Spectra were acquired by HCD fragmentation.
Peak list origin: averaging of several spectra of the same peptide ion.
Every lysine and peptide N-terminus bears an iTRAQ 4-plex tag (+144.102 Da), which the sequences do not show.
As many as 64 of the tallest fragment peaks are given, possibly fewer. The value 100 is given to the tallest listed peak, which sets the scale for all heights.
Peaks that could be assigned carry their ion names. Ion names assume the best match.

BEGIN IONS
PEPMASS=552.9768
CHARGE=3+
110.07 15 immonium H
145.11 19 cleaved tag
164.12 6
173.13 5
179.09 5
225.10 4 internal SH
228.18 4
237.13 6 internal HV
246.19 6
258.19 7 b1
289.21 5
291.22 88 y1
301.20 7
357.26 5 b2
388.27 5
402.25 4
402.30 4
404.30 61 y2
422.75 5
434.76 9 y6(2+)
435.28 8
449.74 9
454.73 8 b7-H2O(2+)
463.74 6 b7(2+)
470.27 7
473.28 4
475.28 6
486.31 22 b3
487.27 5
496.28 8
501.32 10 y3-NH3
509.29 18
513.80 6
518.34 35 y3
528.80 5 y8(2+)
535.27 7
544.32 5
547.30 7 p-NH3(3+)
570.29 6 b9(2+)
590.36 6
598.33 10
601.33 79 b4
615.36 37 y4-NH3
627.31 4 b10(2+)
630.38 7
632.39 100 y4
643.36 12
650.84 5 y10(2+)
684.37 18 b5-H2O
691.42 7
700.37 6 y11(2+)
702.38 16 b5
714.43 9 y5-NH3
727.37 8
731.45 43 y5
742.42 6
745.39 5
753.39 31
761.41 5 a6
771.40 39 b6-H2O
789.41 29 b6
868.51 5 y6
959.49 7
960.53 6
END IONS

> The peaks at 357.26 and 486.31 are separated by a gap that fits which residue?
They sit 129.05 apart, and that matches glutamate (E) (residue mass 129.04).

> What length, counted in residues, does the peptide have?
Number of residues: 12.

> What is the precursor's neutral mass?
Subtract 1.00728 from the m/z and multiply the result by 3: 1655.909 Da.

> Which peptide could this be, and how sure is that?
IVEDTSHVNNIK (confident)